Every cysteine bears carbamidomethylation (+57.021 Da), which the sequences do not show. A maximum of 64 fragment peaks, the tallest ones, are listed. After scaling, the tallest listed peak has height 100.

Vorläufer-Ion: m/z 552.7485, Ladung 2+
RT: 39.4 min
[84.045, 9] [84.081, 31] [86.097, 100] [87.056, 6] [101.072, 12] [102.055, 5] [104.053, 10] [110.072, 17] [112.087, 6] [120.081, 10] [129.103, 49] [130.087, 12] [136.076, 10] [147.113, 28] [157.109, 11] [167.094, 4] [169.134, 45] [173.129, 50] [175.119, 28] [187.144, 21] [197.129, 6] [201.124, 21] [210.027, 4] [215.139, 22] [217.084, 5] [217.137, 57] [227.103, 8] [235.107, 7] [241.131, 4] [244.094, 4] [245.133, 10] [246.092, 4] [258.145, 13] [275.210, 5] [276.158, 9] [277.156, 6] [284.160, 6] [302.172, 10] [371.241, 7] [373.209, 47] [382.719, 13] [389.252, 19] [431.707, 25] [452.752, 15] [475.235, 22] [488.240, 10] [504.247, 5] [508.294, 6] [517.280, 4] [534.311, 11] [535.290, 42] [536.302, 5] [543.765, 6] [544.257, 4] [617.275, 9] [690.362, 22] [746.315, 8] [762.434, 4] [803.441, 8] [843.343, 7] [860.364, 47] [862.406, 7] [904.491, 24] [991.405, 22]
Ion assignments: [(147.113, "y1"), (276.158, "y2"), (373.209, "y3"), (488.240, "y4"), (617.275, "y5"), (746.315, "y6"), (860.364, "y7"), (991.405, "y8"), (245.133, "b2"), (129.103, "y1-H2O"), (130.087, "y1-NH3"), (258.145, "y2-H2O"), (843.343, "y7-NH3"), (217.137, "a2"), (84.045, "imm(E-H2O)"), (84.081, "imm(K-NH3)"), (86.097, "imm(L/I)"), (87.056, "imm(N)"), (102.055, "imm(E)"), (104.053, "imm(M)")]
ID: IMNEEDPEK
How sure: 99%
PTMs: none | Chemical formula: C45H73N11O19S | Calculated mass: 1103.4805 Da | Explained intensity: 46% | Bonds covered: 8 of 8 | Protein: PAT complex subunit CCDC47 (CCDC47, Q96A33) | Protein positions: 444-452 | Protein's organism: Homo sapiens

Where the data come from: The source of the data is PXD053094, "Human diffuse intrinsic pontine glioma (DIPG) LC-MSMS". The sample originates from Homo sapiens. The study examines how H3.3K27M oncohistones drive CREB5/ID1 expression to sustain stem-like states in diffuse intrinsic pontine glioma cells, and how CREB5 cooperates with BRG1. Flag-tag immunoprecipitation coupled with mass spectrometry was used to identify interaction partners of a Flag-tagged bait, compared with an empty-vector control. Sample conditions: material: anti-Flag immunoprecipitate from whole-cell lysate; extract: Flag affinity pull-down, SDS-PAGE gel bands. The peptides result from digestion with trypsin. The mass spectrometer used was Q Exactive HF, with HCD as the fragmentation method.